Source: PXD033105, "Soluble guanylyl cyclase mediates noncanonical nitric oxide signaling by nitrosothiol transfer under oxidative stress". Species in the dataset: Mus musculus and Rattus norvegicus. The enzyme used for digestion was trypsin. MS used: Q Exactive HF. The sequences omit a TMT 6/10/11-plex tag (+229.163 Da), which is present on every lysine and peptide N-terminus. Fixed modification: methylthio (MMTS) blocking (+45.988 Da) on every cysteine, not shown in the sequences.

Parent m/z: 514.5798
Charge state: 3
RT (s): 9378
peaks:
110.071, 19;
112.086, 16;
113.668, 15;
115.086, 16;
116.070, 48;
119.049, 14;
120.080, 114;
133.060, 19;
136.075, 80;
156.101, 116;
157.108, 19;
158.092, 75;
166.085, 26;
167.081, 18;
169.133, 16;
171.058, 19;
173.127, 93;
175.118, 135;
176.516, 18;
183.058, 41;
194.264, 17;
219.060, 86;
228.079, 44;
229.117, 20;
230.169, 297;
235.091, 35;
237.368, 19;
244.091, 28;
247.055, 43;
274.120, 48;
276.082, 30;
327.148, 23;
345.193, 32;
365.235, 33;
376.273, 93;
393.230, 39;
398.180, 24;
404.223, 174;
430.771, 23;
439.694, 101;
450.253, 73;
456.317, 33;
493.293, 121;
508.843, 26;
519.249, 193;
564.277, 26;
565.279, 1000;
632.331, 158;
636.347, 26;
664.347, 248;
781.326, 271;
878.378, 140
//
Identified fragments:
  175.118 y1 +R
  404.223 y3 +QT
  519.249 y4 +D
  632.331 y5 +L
  781.326 y6 +C
  878.378 y7 +P
  439.694 y7^2
  393.230 b1 +Y
  450.253 b2 +G
  565.279 b3 +D
  664.347 b4 +V
  157.108 y1-18
  158.092 y1-17
  365.235 a1
  636.347 a4
  219.060 int PC-28
  229.117 int LD
  244.091 int DQ
  247.055 int PC
  112.086 Imm-R-17
  136.075 Imm-Y
  230.169 cleaved tag
Peptide: YGDVPCLDQTR, probability 99%
PTMs: only the fixed ones
Monoisotopic mass: 1540.7217 Da
Explained intensity: 73%
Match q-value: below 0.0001
Measured neutral mass: 1540.718 Da
Order taken from the database: Q9-T10